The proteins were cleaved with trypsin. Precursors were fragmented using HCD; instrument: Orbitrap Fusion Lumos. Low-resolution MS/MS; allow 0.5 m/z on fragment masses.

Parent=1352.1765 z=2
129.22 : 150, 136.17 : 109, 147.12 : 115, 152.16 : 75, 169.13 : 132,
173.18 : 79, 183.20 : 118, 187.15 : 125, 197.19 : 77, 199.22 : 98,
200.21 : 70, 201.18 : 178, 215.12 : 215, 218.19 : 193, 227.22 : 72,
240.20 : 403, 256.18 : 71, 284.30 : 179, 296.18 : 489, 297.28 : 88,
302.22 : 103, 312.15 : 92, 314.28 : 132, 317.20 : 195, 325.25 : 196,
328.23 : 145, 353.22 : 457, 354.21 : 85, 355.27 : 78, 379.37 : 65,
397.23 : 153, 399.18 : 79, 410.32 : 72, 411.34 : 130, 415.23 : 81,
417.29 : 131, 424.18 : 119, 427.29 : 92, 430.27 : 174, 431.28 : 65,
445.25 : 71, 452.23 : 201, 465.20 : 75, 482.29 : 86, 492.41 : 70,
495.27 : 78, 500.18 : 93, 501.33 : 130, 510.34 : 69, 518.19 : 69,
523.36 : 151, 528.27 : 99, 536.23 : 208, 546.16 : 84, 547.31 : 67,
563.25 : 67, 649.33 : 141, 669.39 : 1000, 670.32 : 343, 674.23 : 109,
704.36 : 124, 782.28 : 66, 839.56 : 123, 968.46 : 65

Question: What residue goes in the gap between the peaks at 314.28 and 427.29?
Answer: Peak-to-peak difference 113.01; matches leucine or isoleucine (L/I), residue mass 113.08.

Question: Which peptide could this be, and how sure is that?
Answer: VTILTPGM[+15.9949]DEQGNM[+15.9949]SEEGIPAALVAK - 0.90

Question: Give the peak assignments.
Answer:
y1	147.12
a2	173.18
b2	201.18
y2	218.19
b3-H2O	296.18
b3	314.28
y3	317.20
b4	427.29
y4	430.27
y4 13C	431.28
y5	501.33
b5-H2O	510.34
b5	528.27
y7	669.39
y7 13C	670.32
y9	839.56
y10	968.46

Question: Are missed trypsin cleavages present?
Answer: Missed sites: 0.

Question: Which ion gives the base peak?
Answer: The signal at m/z 669.39 is annotated y7: the last 7 residues (PAALVAK), charge 1+.

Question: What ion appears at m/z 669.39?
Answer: m/z 669.39, ion y7, the last 7 residues (PAALVAK), charge 1+.